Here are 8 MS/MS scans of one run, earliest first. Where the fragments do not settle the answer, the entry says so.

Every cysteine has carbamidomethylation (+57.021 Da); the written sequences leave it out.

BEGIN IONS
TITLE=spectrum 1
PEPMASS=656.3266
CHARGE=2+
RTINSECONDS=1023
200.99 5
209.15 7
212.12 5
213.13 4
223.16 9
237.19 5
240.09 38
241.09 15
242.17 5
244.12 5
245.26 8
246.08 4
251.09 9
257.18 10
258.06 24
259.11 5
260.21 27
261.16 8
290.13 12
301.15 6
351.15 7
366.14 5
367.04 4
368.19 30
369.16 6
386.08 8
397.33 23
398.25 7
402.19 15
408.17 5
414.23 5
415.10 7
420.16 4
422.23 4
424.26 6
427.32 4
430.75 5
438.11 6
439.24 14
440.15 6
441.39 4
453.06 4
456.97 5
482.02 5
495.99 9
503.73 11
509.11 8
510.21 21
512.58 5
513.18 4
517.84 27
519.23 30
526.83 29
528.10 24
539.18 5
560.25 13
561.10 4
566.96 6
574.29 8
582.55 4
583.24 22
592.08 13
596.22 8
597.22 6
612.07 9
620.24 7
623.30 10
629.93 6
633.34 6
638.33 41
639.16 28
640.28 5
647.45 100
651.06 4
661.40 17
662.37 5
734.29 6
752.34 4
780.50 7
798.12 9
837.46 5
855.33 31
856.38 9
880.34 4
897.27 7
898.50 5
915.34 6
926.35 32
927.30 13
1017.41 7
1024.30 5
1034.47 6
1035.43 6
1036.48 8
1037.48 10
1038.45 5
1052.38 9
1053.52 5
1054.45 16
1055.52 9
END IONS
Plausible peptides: {"EQQAGHTYHIK": "99%"}
Modifications: none
Elemental formula: C57H86N18O18
Calculated monoisotopic mass: 1310.6367 Da
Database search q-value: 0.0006
Protein: Isochorismate synthase DhbC (dhbC, P45744)
Taxon: Bacillus subtilis
Peak identities: [(240.09, "b2-H2O"), (258.06, "b2"), (260.21, "y2"), (368.19, "b3-H2O"), (386.08, "b3"), (397.33, "y3"), (398.25, "y3 isotope"), (439.24, "b4-H2O"), (526.83, "b9++"), (560.25, "y4"), (561.10, "y4 isotope"), (592.08, "y10++"), (633.34, "b6-H2O"), (647.45, "parent-H2O++"), (661.40, "y5"), (662.37, "y5 isotope"), (734.29, "b7-H2O"), (752.34, "b7"), (837.46, "y7-H2O"), (855.33, "y7"), (856.38, "y7 isotope"), (897.27, "b8-H2O"), (915.34, "b8"), (926.35, "y8"), (927.30, "y8 isotope"), (1034.47, "b9-H2O"), (1036.48, "y9-H2O"), (1037.48, "y9-NH3"), (1038.45, "y9-NH3 isotope"), (1052.38, "b9"), (1053.52, "b9 isotope"), (1054.45, "y9"), (1055.52, "y9 isotope")]

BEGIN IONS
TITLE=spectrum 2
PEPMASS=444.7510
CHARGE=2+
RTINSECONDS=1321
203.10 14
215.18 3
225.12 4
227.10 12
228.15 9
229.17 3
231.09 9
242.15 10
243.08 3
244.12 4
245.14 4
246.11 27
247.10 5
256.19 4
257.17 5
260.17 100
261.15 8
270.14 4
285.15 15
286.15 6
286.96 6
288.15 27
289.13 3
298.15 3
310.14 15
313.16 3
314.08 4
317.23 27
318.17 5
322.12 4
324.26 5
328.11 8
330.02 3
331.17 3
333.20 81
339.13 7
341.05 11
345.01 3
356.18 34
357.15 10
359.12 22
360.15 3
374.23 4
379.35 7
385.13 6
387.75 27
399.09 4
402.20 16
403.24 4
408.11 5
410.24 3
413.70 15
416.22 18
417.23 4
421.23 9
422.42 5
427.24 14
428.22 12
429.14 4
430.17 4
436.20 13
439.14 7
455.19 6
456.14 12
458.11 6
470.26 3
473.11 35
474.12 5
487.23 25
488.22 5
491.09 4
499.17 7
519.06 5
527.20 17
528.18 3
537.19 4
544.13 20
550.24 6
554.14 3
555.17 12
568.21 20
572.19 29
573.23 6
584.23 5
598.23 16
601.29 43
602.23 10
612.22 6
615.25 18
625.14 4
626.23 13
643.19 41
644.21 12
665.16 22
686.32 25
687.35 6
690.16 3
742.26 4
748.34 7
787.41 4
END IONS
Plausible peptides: {"GT[Dehydrated]FNAVAVK": "90%"}
Modifications: dehydration on T2
Elemental formula: C41H65N11O11
Calculated monoisotopic mass: 887.4865 Da
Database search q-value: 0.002
Protein: Chaperonin GroEL (groEL, P28598)
Taxon: Bacillus subtilis
Peak identities: [(246.11, "y2"), (260.17, "a3"), (270.14, "b3-H2O"), (288.15, "b3"), (317.23, "y3"), (385.13, "b4-NH3"), (402.20, "b4"), (403.24, "b4 isotope"), (416.22, "y4"), (417.23, "y4 isotope"), (455.19, "b5-H2O"), (456.14, "b5-NH3"), (470.26, "y5-NH3"), (473.11, "b5"), (474.12, "b5 isotope"), (487.23, "y5"), (488.22, "y5 isotope"), (555.17, "b6-NH3"), (572.19, "b6"), (573.23, "b6 isotope"), (584.23, "y6-NH3"), (601.29, "y6"), (602.23, "y6 isotope"), (626.23, "b7-NH3"), (643.19, "b7"), (644.21, "b7 isotope"), (742.26, "b8"), (748.34, "y7")]

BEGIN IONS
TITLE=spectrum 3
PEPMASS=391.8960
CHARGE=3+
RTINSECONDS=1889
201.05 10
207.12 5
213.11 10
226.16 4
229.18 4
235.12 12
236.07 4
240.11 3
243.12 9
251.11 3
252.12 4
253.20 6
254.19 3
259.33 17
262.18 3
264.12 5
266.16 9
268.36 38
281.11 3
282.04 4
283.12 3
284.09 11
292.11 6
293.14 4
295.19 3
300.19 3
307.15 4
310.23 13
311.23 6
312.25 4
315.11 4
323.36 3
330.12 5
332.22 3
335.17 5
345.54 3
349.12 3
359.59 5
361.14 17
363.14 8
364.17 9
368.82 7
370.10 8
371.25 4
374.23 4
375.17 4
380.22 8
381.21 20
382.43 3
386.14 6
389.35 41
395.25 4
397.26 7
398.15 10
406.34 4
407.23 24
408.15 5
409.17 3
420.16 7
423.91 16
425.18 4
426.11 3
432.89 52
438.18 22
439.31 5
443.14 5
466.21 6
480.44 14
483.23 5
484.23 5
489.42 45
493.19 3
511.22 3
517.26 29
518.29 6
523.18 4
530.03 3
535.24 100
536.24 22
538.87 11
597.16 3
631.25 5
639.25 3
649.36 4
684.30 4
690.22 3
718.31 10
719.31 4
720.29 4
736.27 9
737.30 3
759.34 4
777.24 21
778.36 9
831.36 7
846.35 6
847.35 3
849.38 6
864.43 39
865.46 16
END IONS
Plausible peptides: {"PVLSGGKPGPHK": "99%"}
Modifications: none
Elemental formula: C53H88N16O14
Calculated monoisotopic mass: 1172.6666 Da
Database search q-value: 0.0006
Protein: Cysteine synthase (cysK, P37887)
Taxon: Bacillus subtilis
Peak identities: [(266.16, "y2-H2O"), (268.36, "y5++"), (284.09, "y2"), (310.23, "b3"), (361.14, "y7++"), (363.14, "y3-H2O"), (364.17, "y3-NH3"), (381.21, "y3"), (389.35, "y8++"), (432.89, "y9++"), (438.18, "y4"), (439.31, "y4 isotope"), (489.42, "y10++"), (511.22, "b6"), (517.26, "y5-H2O"), (518.29, "y5-H2O isotope"), (535.24, "y5"), (536.24, "y5 isotope"), (538.87, "y11++"), (639.25, "b7"), (720.29, "y7"), (736.27, "b8"), (737.30, "b8 isotope"), (777.24, "y8"), (778.36, "y8 isotope"), (864.43, "y9"), (865.46, "y9 isotope")]

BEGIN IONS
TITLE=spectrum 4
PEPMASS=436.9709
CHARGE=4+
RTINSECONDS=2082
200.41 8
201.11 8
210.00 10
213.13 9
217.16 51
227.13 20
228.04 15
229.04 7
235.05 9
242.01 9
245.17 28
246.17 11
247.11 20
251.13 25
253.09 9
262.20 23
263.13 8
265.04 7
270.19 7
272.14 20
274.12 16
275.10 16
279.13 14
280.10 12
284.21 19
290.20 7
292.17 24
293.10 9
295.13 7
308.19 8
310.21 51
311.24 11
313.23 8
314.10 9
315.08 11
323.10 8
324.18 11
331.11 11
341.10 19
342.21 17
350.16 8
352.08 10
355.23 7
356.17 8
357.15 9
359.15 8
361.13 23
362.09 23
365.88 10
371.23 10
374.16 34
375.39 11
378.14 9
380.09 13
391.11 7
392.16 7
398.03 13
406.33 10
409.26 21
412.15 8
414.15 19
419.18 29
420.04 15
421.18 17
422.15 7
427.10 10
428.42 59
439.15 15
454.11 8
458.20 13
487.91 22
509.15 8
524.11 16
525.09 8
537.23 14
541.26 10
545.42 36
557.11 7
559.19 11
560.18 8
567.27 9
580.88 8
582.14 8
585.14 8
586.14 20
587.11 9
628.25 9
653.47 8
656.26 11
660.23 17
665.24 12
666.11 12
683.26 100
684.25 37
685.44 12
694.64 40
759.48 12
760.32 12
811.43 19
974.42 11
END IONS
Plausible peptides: {"LIMGT[Dehydrated]SADYKPFEYK": "50%", "LIMGTS[Dehydrated]ADYKPFEYK": "35%", "something unlisted": "15%"}
Protein: Arginine-binding extracellular protein ArtP (artP, P54535)
Taxon: Bacillus subtilis
Peak identities, taking the likeliest candidate: [(227.13, "b2"), (292.17, "y2-H2O"), (310.21, "y2"), (421.18, "y3-H2O"), (439.15, "y3"), (487.91, "y7++"), (545.42, "y8++"), (567.27, "b6-H2O"), (585.14, "b6"), (656.26, "b7"), (683.26, "y5"), (684.25, "y5 isotope"), (694.64, "y12++"), (811.43, "y6"), (974.42, "y7")]

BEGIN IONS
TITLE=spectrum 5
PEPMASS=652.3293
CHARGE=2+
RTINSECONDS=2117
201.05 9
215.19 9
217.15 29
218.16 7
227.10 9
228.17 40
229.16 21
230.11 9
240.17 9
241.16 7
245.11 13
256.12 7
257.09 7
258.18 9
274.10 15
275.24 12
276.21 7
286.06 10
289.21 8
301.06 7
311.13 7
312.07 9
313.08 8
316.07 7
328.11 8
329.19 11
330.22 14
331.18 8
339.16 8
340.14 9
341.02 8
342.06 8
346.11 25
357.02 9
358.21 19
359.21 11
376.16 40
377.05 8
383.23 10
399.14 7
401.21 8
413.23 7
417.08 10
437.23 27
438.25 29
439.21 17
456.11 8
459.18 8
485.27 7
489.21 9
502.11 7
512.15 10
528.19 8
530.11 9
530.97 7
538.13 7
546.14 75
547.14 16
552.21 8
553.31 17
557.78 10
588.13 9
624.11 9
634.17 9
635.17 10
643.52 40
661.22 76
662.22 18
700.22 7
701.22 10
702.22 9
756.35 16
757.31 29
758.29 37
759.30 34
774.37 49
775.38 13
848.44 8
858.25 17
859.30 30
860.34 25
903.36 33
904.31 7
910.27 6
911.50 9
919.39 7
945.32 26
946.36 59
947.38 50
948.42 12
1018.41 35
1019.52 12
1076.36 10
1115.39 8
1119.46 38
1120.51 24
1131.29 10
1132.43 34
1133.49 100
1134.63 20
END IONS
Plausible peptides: {"ALTDEIDGISNR": "99%"}
Modifications: none
Elemental formula: C53H90N16O22
Calculated monoisotopic mass: 1302.6416 Da
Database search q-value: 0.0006
Protein: Flagellin (hag, P02968)
Taxon: Bacillus subtilis
Peak identities: [(258.18, "a3"), (286.06, "b3"), (289.21, "y2"), (376.16, "y3"), (377.05, "y3 isotope"), (383.23, "b4-H2O"), (401.21, "b4"), (489.21, "y4"), (502.11, "a5"), (512.15, "b5-H2O"), (528.19, "y5-H2O"), (530.11, "b5"), (546.14, "y5"), (547.14, "y5 isotope"), (643.52, "parent-H2O++"), (661.22, "y6"), (662.22, "y6 isotope"), (756.35, "y7-H2O"), (757.31, "y7-NH3"), (758.29, "b7"), (774.37, "y7"), (775.38, "y7 isotope"), (903.36, "y8"), (904.31, "y8 isotope"), (910.27, "b9-H2O"), (1018.41, "y9"), (1019.52, "y9 isotope"), (1119.46, "y10"), (1120.51, "y10 isotope")]

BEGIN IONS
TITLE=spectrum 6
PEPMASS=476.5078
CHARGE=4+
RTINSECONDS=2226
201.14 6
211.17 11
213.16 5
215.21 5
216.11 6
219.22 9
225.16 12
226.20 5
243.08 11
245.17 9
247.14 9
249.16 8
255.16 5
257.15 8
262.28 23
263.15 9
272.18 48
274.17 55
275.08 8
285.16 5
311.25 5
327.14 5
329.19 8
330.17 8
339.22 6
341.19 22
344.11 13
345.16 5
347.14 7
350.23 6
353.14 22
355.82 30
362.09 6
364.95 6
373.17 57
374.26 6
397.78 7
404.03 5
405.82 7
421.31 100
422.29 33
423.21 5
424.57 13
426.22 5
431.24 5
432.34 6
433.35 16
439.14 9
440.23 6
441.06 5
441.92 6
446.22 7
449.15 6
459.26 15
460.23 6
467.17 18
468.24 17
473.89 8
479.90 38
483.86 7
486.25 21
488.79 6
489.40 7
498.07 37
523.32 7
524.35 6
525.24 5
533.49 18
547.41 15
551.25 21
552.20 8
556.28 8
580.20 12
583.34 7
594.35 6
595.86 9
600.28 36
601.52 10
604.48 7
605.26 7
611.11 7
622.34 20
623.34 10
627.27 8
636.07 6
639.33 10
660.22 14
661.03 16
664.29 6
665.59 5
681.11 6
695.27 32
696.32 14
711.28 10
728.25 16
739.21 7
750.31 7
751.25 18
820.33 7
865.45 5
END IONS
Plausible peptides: {"ALRPIAKDEVD[Dehydrated]EYFVR": "70%", "ALRPIAKDEVDE[Dehydrated]YFVR": "15%", "something unlisted": "15%"}
Protein: Glucose-6-phosphate 1-dehydrogenase (zwf, P54547)
Taxon: Bacillus subtilis
Peak identities, taking the likeliest candidate: [(257.15, "y2-NH3"), (274.17, "y2"), (341.19, "b3"), (421.31, "y3"), (422.29, "y3 isotope"), (433.35, "b8++"), (498.07, "b9++"), (547.41, "b10++"), (551.25, "b5"), (552.20, "b5 isotope"), (595.86, "b11++"), (622.34, "b6"), (623.34, "b6 isotope"), (695.27, "y5-H2O"), (865.45, "b8")]

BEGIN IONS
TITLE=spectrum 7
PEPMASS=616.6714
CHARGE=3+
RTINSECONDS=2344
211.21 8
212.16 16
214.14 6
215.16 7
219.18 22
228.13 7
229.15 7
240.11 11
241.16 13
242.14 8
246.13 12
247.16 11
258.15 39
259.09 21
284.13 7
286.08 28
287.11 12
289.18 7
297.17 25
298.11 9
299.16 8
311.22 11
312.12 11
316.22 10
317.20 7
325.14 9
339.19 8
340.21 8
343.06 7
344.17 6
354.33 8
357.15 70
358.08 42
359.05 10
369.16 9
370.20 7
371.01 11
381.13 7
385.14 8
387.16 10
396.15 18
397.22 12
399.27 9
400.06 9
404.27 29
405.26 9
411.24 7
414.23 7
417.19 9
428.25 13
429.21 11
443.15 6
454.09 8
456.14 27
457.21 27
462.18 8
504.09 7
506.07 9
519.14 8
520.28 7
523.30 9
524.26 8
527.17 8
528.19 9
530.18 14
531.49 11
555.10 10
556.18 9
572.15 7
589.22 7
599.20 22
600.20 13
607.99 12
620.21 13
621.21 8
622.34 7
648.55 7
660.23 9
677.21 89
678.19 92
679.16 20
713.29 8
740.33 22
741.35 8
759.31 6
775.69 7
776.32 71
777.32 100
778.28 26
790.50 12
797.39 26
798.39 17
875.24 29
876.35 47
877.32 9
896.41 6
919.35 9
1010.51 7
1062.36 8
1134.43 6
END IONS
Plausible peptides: {"VGN[Ammonia-loss]GLEEGVNVGPIINKR": "35%", "something unlisted": "65%"}
Peak identities: [(286.08, "y2-NH3"), (311.22, "b4"), (399.27, "y7++ or y3-H2O"), (417.19, "y3"), (506.07, "y9++"), (530.18, "y4"), (555.10, "y10++ or b12++"), (648.55, "y12++"), (740.33, "y6"), (741.35, "y6 isotope"), (797.39, "y7"), (798.39, "y7 isotope"), (875.24, "y17++"), (896.41, "y8"), (1010.51, "y9")]

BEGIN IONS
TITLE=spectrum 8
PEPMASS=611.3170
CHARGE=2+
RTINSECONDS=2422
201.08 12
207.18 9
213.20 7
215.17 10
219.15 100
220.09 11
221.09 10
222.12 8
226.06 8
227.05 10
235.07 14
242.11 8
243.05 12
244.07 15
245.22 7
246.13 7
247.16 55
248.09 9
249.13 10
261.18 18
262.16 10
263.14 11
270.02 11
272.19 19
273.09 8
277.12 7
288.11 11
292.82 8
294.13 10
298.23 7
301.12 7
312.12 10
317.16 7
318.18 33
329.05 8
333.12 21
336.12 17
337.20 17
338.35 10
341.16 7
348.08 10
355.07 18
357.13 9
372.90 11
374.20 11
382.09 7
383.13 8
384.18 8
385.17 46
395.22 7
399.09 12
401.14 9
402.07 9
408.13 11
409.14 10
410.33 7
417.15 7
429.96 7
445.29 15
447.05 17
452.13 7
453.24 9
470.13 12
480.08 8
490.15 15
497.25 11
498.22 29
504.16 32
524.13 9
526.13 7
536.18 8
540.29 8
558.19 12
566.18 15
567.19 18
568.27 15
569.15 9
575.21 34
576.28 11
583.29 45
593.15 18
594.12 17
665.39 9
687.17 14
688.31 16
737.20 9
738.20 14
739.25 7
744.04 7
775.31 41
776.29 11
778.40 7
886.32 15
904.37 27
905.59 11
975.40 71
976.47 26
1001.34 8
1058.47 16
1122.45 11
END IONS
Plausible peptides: {"VFAESLAGNWK": "99%"}
Modifications: none
Elemental formula: C57H84N14O16
Calculated monoisotopic mass: 1220.6190 Da
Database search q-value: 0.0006
Protein: Probable siderophore-binding lipoprotein YfiY (yfiY, O31567)
Taxon: Bacillus subtilis
Peak identities: [(219.15, "a2"), (247.16, "b2"), (288.11, "y5++"), (301.12, "b3-NH3"), (318.18, "b3"), (333.12, "y2"), (447.05, "b4 or y3"), (504.16, "y4"), (558.19, "y5-NH3"), (575.21, "y5"), (576.28, "y5 isotope"), (688.31, "y6"), (775.31, "y7"), (776.29, "y7 isotope"), (886.32, "y8-H2O"), (904.37, "y8"), (975.40, "y9"), (976.47, "y9 isotope"), (1122.45, "y10")]

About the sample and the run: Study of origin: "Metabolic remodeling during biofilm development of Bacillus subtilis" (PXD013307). Organism: Bacillus subtilis subsp. subtilis NCIB 3610 = ATCC 6051 = DSM 10. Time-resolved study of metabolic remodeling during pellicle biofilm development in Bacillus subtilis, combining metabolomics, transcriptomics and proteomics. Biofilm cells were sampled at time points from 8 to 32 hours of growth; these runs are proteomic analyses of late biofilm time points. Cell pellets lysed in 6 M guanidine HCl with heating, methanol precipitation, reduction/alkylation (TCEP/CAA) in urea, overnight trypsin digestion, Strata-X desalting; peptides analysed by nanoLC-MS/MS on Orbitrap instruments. The sample: strain: NCIB 3610; material: pellicle biofilm cells; time: 28 h. The protease used was trypsin. Fragmentation technique: HCD. Fragments were measured at unit resolution, so match them within 0.5 m/z.